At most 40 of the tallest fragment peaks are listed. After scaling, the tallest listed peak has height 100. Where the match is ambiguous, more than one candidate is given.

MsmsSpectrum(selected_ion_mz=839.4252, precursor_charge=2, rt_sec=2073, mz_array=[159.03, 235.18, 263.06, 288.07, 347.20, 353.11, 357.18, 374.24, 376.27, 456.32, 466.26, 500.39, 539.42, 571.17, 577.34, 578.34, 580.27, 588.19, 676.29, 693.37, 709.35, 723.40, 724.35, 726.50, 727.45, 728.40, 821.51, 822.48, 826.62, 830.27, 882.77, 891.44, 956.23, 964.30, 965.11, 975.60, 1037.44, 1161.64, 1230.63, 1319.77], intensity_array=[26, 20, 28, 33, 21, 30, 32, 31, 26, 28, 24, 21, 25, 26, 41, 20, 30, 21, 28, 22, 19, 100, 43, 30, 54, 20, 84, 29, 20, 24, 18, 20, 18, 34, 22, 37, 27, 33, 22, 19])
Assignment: ATDASAWTVVVGTGGTGK - strong, 90%
Elemental formula: C72H116N20O26 | Error: -0.7 ppm | Bonds covered: 6 of 17 | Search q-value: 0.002 | Neutral mass: 1676.836 Da | Specificity: one end was not made by the enzyme
Fragment annotation: 159.03 (Imm-W), 288.07 (b3), 577.34 (y7), 578.34 (y7 iso1), 676.29 (y8), 830.27 (precursor-H2O++), 975.60 (y11), 1161.64 (y12), 1319.77 (y14)

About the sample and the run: Sample details: organism: enrichment culture (Acetobacterium wieringae and Comamonas sp.); material: cells; medium: H2/bicarbonate minimal medium; treatment: no isoprene; time: 10 days. Enzyme: trypsin. Instrument and fragmentation method: Orbitrap Fusion Lumos, HCD. The fragment scans are low resolution (about ±0.5 m/z).